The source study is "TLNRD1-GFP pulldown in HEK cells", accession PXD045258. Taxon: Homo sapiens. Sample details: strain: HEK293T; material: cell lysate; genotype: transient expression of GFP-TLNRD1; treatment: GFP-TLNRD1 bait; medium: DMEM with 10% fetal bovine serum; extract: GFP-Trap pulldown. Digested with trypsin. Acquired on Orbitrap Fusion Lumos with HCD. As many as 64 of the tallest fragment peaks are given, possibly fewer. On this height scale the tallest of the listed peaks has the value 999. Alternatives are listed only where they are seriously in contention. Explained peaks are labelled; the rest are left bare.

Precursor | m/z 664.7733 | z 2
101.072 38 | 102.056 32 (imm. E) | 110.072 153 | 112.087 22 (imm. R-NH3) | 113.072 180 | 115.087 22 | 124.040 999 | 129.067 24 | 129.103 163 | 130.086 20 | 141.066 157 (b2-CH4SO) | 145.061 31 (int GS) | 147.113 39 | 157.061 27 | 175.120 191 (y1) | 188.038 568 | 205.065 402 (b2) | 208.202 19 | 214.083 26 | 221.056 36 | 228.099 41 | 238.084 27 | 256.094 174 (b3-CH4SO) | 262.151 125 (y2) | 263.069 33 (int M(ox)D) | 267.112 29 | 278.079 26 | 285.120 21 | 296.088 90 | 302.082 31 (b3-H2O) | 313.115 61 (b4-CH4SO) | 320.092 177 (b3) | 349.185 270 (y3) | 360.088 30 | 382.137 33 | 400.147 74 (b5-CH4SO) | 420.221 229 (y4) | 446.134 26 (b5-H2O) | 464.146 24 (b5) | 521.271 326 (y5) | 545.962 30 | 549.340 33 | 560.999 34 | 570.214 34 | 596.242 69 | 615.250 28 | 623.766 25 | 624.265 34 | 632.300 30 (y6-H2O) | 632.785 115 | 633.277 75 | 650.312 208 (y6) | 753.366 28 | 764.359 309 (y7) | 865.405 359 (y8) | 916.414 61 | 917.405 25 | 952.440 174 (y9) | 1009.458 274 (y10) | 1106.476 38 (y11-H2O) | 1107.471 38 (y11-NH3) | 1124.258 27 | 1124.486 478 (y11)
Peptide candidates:
1. GM(ox)DGSTNETASSR [very strong, 99%]
Modifications: oxidation on M2; Precursor mass error: +0.8 ppm; Matched intensity: 57%; Bonds covered: 11 of 12; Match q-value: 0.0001; Protein: RRP15-like protein (RRP15, Q9Y3B9); Location: 216-228; Protein's organism: Homo sapiens; Neutral mass: 1327.532 Da; Order not fixed by the main ion series: G1-M2